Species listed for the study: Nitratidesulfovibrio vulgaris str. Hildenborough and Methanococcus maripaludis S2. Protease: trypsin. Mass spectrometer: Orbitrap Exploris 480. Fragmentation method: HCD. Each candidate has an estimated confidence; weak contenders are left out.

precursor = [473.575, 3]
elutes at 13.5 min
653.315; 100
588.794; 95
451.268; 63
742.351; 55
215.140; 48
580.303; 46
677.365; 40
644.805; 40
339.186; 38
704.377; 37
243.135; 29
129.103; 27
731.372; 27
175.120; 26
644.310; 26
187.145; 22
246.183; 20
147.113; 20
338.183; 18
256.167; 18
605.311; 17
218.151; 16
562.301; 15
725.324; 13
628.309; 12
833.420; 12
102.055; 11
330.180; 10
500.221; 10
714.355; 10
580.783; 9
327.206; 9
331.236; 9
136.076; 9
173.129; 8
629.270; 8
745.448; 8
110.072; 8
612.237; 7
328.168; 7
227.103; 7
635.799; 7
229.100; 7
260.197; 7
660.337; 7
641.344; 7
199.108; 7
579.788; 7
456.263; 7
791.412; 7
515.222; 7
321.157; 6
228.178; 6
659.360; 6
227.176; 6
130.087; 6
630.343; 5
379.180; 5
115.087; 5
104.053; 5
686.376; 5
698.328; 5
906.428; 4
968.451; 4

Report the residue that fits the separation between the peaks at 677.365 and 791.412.
A gap of 114.047 fits asparagine (N), residue mass 114.043.

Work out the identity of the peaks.
| m/z | ion |
|---|---|
| 175.12 | y1+ |
| 338.18 | y2+ |
| 451.27 | y3+ |
| 677.37 | y5+ |
| 339.19 | y5++ |
| 791.41 | y6+ |
| 906.43 | y7+ |
| 588.79 | y9++ |
| 653.32 | y10++ |
| 243.14 | b2+ |
| 628.31 | b5+ |
| 742.35 | b6+ |
| 968.45 | b8+ |
| 321.16 | y2-NH3+ |
| 562.30 | y4-H2O+ |
| 659.36 | y5-H2O+ |
| 660.34 | y5-NH3+ |
| 330.18 | y5-H2O++ |
| 579.79 | y9-H2O++ |
| 644.31 | y10-H2O++ |
| 644.81 | y10-NH3++ |
| 725.32 | b6-NH3+ |
| 215.14 | a2+ |
| 714.36 | a6+ |
| 199.11 | internal-PE-CO |
| 227.10 | internal-PE |
| 500.22 | internal-NRDN |
| 515.22 | internal-ENRD |
| 102.06 | E immonium |
| 136.08 | Y immonium |

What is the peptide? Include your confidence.
LENRDNPELYR - very strong, 99%

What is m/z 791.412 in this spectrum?
That peak, m/z 791.412, is y6+: the last 6 residues (NPELYR), charge 1+.

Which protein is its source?
HMGL-like domain protein (DVU_0398, Q72F17, Nitratidesulfovibrio vulgaris), residues 15 to 25.